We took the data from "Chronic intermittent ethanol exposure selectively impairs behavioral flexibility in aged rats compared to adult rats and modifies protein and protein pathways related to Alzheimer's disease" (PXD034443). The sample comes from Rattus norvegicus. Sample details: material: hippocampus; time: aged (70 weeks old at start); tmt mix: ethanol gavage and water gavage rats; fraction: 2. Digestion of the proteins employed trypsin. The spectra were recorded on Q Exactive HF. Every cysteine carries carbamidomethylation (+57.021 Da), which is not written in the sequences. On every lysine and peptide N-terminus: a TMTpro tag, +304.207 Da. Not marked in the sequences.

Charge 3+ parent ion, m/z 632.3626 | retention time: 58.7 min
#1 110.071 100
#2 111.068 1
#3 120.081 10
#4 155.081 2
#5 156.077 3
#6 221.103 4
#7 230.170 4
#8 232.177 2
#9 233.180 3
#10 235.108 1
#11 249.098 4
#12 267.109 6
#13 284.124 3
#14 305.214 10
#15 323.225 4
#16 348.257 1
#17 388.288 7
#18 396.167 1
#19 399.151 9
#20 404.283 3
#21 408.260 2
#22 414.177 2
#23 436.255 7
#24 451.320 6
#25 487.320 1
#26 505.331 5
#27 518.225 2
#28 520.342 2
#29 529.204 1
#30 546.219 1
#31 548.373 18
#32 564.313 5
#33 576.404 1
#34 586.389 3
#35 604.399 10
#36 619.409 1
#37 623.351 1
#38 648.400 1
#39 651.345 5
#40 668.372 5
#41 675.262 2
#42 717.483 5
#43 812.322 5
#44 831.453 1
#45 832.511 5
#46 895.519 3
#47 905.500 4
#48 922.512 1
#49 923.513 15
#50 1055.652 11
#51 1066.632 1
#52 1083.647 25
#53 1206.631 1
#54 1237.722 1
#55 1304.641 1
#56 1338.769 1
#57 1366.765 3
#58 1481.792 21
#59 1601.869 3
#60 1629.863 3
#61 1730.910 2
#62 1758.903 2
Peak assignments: y1 = 451.32, y2 = 548.37, y3 = 619.41, b1 = 404.28, b2 = 505.33, b3 = 604.40, b4 = 717.48, b5 = 832.51, y5-NH3 = 831.45, b2-H2O = 487.32, b3-H2O = 586.39, a3 = 576.40, intact tag = 305.21
Peptide: VTVLDTNDNAPK
Confidence: 99%
Chemical formula: C70[13C]14H141N17[15N]4O27 | Monoisotopic mass: 1894.0657 Da | Precursor mass error: +0.1 ppm | Bond coverage: 8 of 11